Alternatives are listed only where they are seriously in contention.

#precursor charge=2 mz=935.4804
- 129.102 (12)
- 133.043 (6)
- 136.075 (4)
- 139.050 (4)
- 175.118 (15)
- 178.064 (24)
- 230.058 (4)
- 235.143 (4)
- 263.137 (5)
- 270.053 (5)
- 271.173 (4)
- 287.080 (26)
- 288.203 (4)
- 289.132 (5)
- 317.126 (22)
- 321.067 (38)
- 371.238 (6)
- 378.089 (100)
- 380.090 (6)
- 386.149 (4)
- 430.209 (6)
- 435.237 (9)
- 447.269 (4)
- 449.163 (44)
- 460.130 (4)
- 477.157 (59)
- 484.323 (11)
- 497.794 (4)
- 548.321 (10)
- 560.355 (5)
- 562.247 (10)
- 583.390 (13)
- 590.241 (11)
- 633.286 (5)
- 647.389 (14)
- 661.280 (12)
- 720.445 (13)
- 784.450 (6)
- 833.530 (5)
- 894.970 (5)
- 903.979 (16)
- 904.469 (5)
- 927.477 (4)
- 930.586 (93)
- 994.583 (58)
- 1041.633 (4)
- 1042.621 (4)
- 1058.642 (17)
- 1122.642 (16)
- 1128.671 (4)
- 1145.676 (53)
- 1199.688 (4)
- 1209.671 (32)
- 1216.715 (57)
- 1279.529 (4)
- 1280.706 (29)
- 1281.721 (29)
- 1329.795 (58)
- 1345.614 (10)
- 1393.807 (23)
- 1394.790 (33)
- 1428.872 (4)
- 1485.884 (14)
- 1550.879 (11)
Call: C(cam)C(cam)GVLASQPLHVIM(ox)IR
Confidence: 99%
Intensity explained: 79%
Bond coverage: 13 of 15
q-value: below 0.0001
Source protein: MTCH (MEDL_12121, A0A8S3QQS7)
Location: 132-147
Species: Mytilus edulis
Measured neutral mass: 1868.946 Da
Order not fixed by the main ion series: P9-L10
Interpreted peaks: 133.04 is a1+; 175.12 is y1+; 271.17 is y2-NH3+; 288.20 is y2+; 317.13 is int(C(cam)GV); 321.07 is b2+; 371.24 is y3-CH4SO+; 378.09 is b3+; 430.21 is int(C(cam)GVL); 435.24 is y3+; 447.27 is int(PLHV); 449.16 is a4+; 477.16 is b4+; 484.32 is y4-CH4SO+; 497.79 is y8++; 548.32 is y4+; 560.36 is int(PLHVI); 562.25 is a5+; 583.39 is y5-CH4SO+; 590.24 is b5+; 633.29 is a6+; 647.39 is y5+; 661.28 is b6+; 720.45 is y6-CH4SO+; 784.45 is y6+; 833.53 is y7-CH4SO+; 930.59 is y8-CH4SO+; 994.58 is y8+; 1058.64 is y9-CH4SO+; 1122.64 is y9+; 1145.68 is y10-CH4SO+; 1209.67 is y10+; 1216.72 is y11-CH4SO+; 1280.71 is y11+; 1329.80 is y12-CH4SO+; 1393.81 is y12+; 1428.87 is y13-CH4SO+; 1485.88 is y14-CH4SO+

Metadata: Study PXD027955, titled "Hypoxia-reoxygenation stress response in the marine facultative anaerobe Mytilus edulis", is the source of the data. Organism: Mytilus edulis. Sample details: material: digestive gland mitochondria; extract: phosphoprotein enrichment; treatment: hypoxia-reoxygenation (10 min anoxia, 15 min reoxygenation). Proteins were digested with trypsin. Instrument of acquisition: Q Exactive.